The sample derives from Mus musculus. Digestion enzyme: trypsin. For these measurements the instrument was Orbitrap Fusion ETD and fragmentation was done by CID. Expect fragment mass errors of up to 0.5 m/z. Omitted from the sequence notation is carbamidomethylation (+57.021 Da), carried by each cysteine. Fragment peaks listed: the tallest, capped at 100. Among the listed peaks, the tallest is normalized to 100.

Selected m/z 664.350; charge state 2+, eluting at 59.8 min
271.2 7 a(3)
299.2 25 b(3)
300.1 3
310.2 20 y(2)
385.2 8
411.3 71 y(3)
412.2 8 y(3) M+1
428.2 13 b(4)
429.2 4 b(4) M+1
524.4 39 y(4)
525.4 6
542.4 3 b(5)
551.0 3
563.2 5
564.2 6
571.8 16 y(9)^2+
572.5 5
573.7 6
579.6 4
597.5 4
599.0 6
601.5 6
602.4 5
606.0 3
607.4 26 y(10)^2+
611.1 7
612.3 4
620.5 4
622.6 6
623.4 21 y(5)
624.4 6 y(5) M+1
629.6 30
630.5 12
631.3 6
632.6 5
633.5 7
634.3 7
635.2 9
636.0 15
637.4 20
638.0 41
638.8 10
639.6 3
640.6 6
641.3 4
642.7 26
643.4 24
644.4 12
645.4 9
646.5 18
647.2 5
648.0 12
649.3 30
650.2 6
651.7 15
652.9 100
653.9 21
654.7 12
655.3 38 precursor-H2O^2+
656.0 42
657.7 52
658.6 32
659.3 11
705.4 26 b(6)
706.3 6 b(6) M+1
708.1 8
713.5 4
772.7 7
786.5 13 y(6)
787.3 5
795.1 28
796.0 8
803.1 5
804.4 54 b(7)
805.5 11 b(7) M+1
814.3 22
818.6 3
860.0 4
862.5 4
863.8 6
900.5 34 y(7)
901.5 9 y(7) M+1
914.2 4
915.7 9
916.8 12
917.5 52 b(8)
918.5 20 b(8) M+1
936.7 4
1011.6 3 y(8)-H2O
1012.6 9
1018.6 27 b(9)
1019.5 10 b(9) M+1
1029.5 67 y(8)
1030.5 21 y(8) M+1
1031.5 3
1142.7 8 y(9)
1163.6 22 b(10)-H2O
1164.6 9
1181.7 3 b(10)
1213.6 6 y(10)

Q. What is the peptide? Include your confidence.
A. (carb)-AAIENYVLTYK (prob. 0.90)

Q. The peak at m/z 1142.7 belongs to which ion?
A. That peak, m/z 1142.7, is y(9): the last 9 residues (IENYVLTYK), charge 1+.

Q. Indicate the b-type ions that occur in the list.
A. b3, b4, b5, b6, b7, b8, b9 and b10.